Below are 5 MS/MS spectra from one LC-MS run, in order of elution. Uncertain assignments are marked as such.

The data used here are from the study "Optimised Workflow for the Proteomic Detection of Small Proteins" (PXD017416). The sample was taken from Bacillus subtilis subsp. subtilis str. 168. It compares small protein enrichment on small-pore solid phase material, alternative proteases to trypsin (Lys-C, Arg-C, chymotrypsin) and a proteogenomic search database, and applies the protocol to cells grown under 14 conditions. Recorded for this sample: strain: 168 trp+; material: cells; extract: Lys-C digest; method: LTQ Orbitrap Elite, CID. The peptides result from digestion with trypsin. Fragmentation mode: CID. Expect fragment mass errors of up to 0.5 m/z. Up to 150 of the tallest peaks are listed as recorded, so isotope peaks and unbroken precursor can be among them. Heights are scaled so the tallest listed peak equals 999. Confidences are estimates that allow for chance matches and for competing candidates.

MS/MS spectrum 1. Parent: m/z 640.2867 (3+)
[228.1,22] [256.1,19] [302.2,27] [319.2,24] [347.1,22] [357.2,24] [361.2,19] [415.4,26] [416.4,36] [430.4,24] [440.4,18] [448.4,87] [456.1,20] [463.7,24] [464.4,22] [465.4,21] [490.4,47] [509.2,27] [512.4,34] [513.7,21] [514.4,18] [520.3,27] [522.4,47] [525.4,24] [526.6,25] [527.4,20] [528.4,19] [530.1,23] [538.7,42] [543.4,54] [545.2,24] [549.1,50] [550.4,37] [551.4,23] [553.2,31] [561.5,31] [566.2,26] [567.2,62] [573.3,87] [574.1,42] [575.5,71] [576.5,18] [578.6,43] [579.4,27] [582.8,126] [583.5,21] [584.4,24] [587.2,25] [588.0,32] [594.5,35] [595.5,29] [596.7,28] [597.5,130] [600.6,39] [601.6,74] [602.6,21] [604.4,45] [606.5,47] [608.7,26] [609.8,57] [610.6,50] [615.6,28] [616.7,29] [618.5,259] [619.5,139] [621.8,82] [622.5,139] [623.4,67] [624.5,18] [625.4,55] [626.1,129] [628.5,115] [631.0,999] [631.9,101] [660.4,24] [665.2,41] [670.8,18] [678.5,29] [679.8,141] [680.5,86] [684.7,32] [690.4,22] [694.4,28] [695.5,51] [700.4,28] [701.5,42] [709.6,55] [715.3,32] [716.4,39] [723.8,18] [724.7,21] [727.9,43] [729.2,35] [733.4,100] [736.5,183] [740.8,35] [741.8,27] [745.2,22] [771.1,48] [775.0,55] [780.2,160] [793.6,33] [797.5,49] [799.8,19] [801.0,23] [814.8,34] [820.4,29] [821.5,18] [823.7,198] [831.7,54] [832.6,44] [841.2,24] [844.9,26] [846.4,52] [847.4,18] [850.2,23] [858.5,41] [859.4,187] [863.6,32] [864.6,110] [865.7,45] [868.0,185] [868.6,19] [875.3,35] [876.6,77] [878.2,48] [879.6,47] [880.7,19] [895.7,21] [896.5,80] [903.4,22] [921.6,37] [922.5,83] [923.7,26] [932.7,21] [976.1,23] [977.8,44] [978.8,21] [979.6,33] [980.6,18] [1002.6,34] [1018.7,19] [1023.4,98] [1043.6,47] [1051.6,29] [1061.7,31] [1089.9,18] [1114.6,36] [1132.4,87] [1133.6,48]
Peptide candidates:
1. LAMDAASSEFYNK[Carbamyl]EDGK, fairly confident, 85%
2. none of these, doubtful, 15%
Calculated monoisotopic mass: 1917.8415 Da
Order taken from the database: L1-A2, M3-A6, S8-E9, N12-K13, D15-K17
What each peak is:
319.2,y3
448.4,y4
573.3,b6
660.4,b7
733.4,y6
736.5,b13++
868.0,y15++
896.5,y7
1023.4,b10
1043.6,y8

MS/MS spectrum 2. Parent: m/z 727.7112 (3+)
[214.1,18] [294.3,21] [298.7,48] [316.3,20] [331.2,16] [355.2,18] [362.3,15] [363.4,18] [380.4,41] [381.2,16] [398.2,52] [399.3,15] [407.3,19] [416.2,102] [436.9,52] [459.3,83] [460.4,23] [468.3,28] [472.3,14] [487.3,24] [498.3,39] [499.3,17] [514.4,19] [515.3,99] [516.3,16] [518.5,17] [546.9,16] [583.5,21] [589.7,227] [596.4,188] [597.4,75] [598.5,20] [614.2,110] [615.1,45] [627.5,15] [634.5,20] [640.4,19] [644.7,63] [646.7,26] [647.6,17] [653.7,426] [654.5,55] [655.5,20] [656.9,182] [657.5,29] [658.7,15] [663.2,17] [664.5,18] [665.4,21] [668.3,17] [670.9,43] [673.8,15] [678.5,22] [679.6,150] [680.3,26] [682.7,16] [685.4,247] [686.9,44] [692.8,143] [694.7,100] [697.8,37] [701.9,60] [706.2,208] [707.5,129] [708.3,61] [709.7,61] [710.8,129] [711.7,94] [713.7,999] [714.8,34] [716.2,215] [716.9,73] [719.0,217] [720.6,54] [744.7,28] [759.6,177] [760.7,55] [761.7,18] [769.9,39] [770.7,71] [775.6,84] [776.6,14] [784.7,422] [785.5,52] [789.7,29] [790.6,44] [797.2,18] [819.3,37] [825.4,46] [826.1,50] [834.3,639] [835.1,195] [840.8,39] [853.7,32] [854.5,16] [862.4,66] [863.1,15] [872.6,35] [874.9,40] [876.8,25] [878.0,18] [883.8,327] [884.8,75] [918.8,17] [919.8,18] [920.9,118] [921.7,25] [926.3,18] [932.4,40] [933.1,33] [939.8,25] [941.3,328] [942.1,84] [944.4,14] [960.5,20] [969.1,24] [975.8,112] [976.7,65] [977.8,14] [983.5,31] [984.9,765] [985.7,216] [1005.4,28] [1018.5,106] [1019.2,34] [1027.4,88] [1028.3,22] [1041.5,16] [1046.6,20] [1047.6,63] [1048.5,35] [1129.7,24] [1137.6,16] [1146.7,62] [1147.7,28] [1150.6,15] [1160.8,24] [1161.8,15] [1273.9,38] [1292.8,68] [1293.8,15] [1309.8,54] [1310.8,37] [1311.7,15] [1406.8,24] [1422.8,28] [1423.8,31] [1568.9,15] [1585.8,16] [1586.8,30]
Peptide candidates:
1. [Carbamyl]-GISDVVFDRGGYLYHGRVK, leaning, 65%
2. none of these, doubtful, 35%
What each peak is:
398.2,b4-H2O
399.3,b4-H2O isotope
416.2,b4
459.3,y4
460.4,y4 isotope
515.3,b5
516.3,b5 isotope
589.7,y15+++
596.4,y5
597.4,y5 isotope
614.2,b6
615.1,b6 isotope
653.7,y11++
656.9,y17+++
694.7,y18+++
710.8,y12++
759.6,y6
760.7,y6 isotope
775.6,y13-H2O++
784.7,y13++
834.3,y14++
872.6,y7
883.8,y15++
941.3,y16++
975.8,y17-H2O++ or y17-NH3++
984.9,y17++
1146.7,b11
1147.7,b11 isotope
1309.8,b12
1310.8,b12 isotope
1422.8,b13
1423.8,b13 isotope

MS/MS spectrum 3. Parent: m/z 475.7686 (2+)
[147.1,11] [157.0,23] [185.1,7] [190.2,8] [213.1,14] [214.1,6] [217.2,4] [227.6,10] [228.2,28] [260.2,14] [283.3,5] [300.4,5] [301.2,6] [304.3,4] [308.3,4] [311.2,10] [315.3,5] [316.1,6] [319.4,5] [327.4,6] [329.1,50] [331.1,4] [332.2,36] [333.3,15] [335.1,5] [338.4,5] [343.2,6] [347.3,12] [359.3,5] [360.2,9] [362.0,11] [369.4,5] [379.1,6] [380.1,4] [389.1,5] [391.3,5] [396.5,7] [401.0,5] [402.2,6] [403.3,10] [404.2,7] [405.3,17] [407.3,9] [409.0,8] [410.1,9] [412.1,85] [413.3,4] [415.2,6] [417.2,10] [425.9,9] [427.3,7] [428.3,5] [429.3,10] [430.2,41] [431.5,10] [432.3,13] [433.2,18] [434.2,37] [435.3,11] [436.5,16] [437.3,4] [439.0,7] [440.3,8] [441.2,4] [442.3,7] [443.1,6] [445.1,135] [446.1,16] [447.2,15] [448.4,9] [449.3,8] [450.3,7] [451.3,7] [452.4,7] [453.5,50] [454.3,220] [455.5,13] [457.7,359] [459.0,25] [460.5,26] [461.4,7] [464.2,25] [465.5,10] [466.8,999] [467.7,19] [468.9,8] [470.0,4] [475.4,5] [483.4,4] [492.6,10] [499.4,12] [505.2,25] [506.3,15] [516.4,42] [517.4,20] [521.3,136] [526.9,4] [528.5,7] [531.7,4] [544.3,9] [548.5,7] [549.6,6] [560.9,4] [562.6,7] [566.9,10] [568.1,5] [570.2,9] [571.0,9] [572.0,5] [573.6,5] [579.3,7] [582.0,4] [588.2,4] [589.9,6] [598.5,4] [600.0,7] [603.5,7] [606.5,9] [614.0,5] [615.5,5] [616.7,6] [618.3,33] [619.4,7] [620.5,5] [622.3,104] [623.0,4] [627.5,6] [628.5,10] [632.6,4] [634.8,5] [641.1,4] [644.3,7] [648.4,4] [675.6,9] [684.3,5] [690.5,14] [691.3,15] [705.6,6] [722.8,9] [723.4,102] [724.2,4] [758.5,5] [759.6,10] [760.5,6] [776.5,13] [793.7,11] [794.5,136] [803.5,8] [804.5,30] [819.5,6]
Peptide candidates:
1. [Carbamyl]-LATTGGFLK, fairly confident, 90%
Calculated monoisotopic mass: 949.5233 Da
Order taken from the database: G6-L8
What each peak is:
157.0,b1
228.2,b2
329.1,b3
412.1,b4-H2O
413.3,b4-H2O isotope
430.2,b4
464.2,y4
466.8,precursor-H2O++
521.3,y5
622.3,y6
723.4,y7
794.5,y8
804.5,b8

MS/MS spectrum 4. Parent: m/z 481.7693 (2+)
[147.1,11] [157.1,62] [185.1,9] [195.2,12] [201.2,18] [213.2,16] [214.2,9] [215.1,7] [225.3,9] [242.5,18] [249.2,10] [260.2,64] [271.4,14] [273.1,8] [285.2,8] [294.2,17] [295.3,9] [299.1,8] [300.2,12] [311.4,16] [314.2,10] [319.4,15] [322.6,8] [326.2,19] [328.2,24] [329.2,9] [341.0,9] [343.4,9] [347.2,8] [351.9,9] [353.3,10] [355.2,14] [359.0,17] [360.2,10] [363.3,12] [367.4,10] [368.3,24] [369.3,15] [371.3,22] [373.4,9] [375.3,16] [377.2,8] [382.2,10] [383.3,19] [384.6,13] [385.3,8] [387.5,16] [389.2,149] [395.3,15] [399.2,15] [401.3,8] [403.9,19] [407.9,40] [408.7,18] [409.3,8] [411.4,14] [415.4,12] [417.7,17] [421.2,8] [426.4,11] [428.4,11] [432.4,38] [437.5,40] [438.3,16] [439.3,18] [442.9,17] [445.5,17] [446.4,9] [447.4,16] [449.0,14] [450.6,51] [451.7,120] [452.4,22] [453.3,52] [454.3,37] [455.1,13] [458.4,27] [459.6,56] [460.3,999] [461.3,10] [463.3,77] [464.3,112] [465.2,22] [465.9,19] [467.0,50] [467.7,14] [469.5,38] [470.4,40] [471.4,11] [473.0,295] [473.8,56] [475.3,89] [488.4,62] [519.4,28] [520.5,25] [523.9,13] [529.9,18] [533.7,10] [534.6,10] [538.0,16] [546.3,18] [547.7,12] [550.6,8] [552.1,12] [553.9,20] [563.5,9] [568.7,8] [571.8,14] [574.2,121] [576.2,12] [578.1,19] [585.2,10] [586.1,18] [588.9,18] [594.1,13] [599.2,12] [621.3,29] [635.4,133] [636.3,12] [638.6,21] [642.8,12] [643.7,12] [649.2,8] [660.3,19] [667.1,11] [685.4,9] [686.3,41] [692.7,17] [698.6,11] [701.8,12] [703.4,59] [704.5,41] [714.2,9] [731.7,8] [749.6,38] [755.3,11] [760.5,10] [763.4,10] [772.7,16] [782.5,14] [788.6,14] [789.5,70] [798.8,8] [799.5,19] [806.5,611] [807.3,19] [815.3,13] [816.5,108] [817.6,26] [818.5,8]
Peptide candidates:
1. [Carbamyl]-IGNFVEIK, fairly confident, 90%
Calculated monoisotopic mass: 961.5233 Da
Order taken from the database: none
What each peak is:
157.1,b1
260.2,y2
328.2,b3
371.3,y3-H2O
389.2,y3
458.4,b4-NH3
470.4,y4-H2O
471.4,y4-H2O isotope
473.0,precursor-H2O++
475.3,b4
488.4,y4
574.2,b5
635.4,y5
636.3,y5 isotope
686.3,b6-NH3
703.4,b6
749.6,y6
789.5,y7-NH3
806.5,y7
807.3,y7 isotope
816.5,b7
817.6,b7 isotope

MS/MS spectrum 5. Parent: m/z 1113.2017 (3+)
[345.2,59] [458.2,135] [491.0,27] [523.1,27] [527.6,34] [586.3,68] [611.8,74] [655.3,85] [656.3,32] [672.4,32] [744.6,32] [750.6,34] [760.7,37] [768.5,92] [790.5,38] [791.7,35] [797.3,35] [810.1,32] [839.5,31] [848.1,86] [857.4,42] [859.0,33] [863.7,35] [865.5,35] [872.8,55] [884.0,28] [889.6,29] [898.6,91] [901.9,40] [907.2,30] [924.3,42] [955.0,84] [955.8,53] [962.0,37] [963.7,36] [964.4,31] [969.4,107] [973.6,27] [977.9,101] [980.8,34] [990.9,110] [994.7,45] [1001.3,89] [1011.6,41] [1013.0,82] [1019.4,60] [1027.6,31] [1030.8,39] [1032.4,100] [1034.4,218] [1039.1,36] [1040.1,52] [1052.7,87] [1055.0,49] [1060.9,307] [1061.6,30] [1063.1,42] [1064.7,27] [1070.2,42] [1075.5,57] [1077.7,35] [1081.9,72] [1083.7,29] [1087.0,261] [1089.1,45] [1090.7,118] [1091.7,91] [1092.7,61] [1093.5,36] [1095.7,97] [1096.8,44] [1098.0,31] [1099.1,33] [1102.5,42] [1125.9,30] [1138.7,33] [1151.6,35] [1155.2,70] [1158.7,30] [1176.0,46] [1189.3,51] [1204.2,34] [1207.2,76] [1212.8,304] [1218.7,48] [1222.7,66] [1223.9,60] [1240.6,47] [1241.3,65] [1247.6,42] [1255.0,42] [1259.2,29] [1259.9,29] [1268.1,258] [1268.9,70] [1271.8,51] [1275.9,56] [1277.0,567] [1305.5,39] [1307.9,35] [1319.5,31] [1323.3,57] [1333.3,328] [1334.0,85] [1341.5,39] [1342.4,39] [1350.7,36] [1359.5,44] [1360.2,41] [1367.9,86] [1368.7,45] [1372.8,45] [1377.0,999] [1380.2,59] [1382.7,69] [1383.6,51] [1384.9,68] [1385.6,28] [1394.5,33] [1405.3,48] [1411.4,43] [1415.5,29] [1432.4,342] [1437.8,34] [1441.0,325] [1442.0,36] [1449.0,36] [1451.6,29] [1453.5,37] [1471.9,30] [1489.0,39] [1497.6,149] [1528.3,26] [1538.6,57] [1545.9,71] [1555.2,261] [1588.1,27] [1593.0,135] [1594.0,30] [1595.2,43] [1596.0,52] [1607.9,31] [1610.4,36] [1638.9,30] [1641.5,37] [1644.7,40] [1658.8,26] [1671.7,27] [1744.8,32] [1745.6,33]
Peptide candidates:
1. [Carbamidomethyl]-ATDLQSIQDEISALTDEIDGISNRTEFNGK, leaning, 70%
2. none of these, doubtful, 30%
What each peak is:
345.2,b3
458.2,b4
586.3,b5
655.3,b6-H2O
768.5,b7-H2O
848.1,y15++
898.6,y16++
955.0,y17++
990.9,y18++
1001.3,b18++
1034.4,y9-H2O or y19++
1052.7,y9
1087.0,b20++
1090.7,y20++
1212.8,y22++
1222.7,y11
1223.9,y11 isotope
1277.0,y23++
1333.3,y24++
1367.9,y25-H2O++
1377.0,y25++
1441.0,y26++
1497.6,y27++
1555.2,y28++